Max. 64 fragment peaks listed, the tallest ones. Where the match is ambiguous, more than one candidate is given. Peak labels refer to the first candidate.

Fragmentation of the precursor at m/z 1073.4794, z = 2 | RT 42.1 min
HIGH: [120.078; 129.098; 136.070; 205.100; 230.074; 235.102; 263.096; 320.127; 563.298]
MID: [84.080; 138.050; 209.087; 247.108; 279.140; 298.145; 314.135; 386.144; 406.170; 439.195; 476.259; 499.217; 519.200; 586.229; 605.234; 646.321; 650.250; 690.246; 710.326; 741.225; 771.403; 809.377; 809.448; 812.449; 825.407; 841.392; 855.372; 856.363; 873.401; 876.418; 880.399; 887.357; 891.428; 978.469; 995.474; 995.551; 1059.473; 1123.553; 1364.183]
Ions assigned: [(476.259, "y4+"), (563.298, "y5+ +S"), (710.326, "y6+ +M(+15.99)"), (873.401, "y7+ +Y"), (1059.473, "y9+ +SV"), (263.096, "b2+ +DF"), (320.127, "b3+ +G"), (646.321, "y6-CH4SO+"), (855.372, "y7-H2O+"), (856.363, "y7-NH3+"), (1123.553, "y10-CH4SO+"), (650.250, "b6-H2O+"), (235.102, "a2+"), (84.080, "K-NH3 immonium"), (120.078, "F immonium")]
Proposed peptide: DFGFSNQYQSVYM(+15.99)SSQNK
Confidence: 0.90
Molecular formula: C93H132N24O33S | Calculated mass: 2144.9109 Da | Share of listed intensity explained: 40% | Measured neutral mass: 2144.944 Da

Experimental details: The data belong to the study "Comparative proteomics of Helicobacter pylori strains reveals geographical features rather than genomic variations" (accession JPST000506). Sample conditions: organism: Helicobacter pylori. Enzyme: trypsin.